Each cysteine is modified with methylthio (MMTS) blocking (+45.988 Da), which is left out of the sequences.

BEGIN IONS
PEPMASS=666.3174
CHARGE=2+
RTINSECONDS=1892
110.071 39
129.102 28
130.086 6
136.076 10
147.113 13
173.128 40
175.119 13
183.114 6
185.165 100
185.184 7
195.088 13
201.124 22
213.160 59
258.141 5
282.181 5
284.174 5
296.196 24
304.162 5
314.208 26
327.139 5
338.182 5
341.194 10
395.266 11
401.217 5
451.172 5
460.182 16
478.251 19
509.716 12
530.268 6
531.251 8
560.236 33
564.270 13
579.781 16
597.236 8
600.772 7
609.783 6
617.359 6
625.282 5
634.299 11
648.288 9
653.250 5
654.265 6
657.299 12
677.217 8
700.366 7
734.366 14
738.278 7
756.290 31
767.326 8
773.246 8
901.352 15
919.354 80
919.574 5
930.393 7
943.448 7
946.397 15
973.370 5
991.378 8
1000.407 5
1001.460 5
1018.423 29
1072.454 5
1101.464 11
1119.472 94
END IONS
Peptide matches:
1) LVTVYCEHGHK (99%)
Mods: only the fixed ones
Chemical formula: C58H90N16O16S2
Calculated monoisotopic mass: 1330.6162 Da
Error: +3.0 ppm
Share of listed intensity explained: 75%
Bond coverage: 8 of 10
Neutral mass: 1330.620 Da
Order not fixed by the main ion series: L1-V2, C6-E7
Peak identities:
y1: 147.113
y2: 284.174
y3: 341.194
y4: 478.251
y6: 756.290
y7: 919.354
y7^2+: 460.182
y8: 1018.423
y8^2+: 509.716
y9: 1119.472
y9^2+: 560.236
b2: 213.160
b3: 314.208
y1-H2O: 129.102
y1-NH3: 130.086
y6-H2O: 738.278
y7-H2O: 901.352
y7-H2O^2+: 451.172
y8-H2O: 1000.407
y9-H2O: 1101.464
y10-H2O^2+: 600.772
b3-H2O: 296.196
b4-H2O: 395.266
a2: 185.165
VT-CO internal: 173.128
VT-H2O internal: 183.114
HG internal: 195.088
VT internal: 201.124
immonium H: 110.071
immonium Y: 136.076

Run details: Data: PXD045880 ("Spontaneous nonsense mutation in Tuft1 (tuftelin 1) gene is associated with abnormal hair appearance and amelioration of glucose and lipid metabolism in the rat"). organism=Rattus norvegicus. Digestion of the proteins employed trypsin. Which instrument and fragmentation? Orbitrap Exploris 480 and HCD.